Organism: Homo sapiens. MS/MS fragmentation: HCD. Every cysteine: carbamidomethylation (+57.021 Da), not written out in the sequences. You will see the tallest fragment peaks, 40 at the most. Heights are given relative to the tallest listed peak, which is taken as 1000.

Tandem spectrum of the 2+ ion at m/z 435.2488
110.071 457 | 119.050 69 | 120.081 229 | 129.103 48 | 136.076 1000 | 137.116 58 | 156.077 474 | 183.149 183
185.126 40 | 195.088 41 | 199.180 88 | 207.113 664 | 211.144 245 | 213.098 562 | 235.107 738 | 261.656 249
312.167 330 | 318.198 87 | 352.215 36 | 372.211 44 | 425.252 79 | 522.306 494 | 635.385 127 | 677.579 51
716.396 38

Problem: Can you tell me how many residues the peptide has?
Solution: It has 8 residues.

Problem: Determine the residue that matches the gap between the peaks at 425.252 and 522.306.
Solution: The separation is 97.054, consistent with proline (P) at residue mass 97.053.

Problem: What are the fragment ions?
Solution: y(1) +H 156.077, y(2) +G 213.098, y(3) +V 312.167, y(4) +L 425.252, y(5) +P 522.306, y(5) 2+ 261.656, y(6) +L 635.385, y(6) 2+ 318.198, b(2) +YA 235.107, y(2)-H2O 195.088, a(2) 207.113, int LP-CO 183.149, int LP 211.144, Imm-H 110.071, Imm-Y 136.076

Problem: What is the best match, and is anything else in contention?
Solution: YALPLVGH
How sure: 99%

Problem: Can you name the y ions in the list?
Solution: y1, y2, y3, y4, y5 and y6.

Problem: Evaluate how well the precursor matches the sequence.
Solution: The calculated m/z is 435.2476, so the error is +2.7 ppm.

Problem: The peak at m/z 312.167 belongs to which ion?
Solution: m/z: 312.167 | Ion: y(3) | Description: the last 3 residues (VGH), charge 1+

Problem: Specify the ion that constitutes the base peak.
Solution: m/z 136.076, ion Imm-Y, the immonium ion of tyrosine.